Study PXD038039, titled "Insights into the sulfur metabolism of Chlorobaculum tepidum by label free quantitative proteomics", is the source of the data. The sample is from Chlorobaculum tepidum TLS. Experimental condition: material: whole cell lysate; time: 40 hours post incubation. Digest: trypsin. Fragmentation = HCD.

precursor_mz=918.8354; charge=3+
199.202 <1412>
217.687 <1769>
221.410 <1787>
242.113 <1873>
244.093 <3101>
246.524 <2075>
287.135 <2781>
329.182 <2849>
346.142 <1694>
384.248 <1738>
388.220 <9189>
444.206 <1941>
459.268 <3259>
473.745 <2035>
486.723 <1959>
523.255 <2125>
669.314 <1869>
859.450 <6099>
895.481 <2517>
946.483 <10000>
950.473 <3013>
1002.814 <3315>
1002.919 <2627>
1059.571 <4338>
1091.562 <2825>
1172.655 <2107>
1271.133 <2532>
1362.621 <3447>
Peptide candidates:
* GADLTGATLIGVNLTNALISPATTTPSGK (confidence 60%)
* other (confidence 40%)
Observed mass: 2753.484 Da
Fragment matches: int(PSG) = 242.113 | b(3) = 244.093 | int(TNA) = 287.135 | int(NLT) = 329.182 | y(4) = 388.220 | y(10)(2+) = 473.745 | b(8)-H2O = 669.314 | y(9) = 859.450 | b(10)-H2O = 895.481 | y(10) = 946.483 | y(11) = 1059.571 | y(12) = 1172.655